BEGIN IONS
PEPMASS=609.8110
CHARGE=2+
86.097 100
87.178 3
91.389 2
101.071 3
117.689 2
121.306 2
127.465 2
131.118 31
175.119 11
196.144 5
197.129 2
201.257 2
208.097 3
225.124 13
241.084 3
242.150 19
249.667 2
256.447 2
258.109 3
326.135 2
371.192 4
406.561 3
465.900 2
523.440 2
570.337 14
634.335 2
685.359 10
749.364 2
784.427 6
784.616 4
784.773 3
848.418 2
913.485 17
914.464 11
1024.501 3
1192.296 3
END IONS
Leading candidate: IQEVDAQM[Oxidation]LR, very high
Elemental formula: C50H87N15O18S
Theoretical neutral mass: 1217.6074 Da
Precursor error: +0.0 ppm
Explained intensity: 62%
Backbone bonds with an ion: 5 of 9
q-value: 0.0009
Protein match: Cytochrome b-c1 complex subunit 1, mitochondrial (Uqcrc1, Q9CZ13)
Residues: 433-442
Precursor neutral mass: 1217.607 Da
Order not shown by the fragments: I1-Q2, A6-L9
Fragment ions: [(86.097, "imm L/I"), (242.150, "b2"), (570.337, "y5-CH4SO"), (225.124, "b2-NH3"), (175.119, "y1"), (685.359, "y6-CH4SO"), (784.427, "y7-CH4SO"), (371.192, "b3"), (258.109, "internal QE"), (101.071, "imm Q"), (749.364, "y6"), (634.335, "y5")]

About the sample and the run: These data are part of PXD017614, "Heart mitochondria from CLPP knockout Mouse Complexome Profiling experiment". Species sampled: Mus musculus. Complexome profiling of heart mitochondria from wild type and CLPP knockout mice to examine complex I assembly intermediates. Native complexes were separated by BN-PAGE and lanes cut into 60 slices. The sample: material: heart mitochondria; extract: digitonin, BN-PAGE gel slices. The proteins had been digested by trypsin. Acquisition was done on Q Exactive. Processing: isotope clusters collapsed and converted to charge 1; other peaks left as measured.